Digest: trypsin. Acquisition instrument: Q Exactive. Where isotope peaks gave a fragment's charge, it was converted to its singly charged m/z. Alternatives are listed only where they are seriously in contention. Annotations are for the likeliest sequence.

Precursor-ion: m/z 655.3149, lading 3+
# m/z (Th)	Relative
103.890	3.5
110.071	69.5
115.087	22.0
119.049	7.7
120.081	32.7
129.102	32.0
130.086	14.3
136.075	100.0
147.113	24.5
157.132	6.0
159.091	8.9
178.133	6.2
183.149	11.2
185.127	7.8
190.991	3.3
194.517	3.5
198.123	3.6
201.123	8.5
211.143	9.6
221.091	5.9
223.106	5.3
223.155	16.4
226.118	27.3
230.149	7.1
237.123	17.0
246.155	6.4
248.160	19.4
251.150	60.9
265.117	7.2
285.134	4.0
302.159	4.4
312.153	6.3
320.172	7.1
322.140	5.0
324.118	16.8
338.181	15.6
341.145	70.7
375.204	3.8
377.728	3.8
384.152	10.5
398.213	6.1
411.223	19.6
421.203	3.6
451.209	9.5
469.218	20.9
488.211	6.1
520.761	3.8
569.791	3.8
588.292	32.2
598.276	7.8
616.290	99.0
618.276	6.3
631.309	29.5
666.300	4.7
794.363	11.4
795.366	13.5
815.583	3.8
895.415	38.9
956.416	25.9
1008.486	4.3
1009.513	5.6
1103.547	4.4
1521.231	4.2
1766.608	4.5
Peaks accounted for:
mz,ion
147.113,y1 +K
248.160,y2 +T
411.223,y3 +Y
631.309,y5 +GY
794.363,y6 +Y
895.415,y7 +T
251.150,b2 +HL
338.181,b3 +S
469.218,b4 +M
616.290,b5 +F
421.203,b7 2+ +PQ
956.416,b8 +D
129.102,y1-H2O
130.086,y1-NH3
230.149,y2-H2O
320.172,b3-H2O
451.209,b4-H2O
598.276,b5-H2O
223.155,a2
588.292,a5
198.123,int. PQ-CO
201.123,int. LS
221.091,int. YG
226.118,int. PQ
237.123,int. TY-CO
265.117,int. TY
322.140,int. TYG
341.145,int. PQD
384.152,int. YGY
488.211,int. FPQD
110.071,immonium H
120.081,immonium F
136.075,immonium Y
What it could be:
  HLSMFPQDLTYGYYTK (0.99)
Modifications: none; Chemical formula: C92H130N20O26S; Theoretical neutral mass: 1962.9186 Da; Backbone bonds with an ion: 12 of 15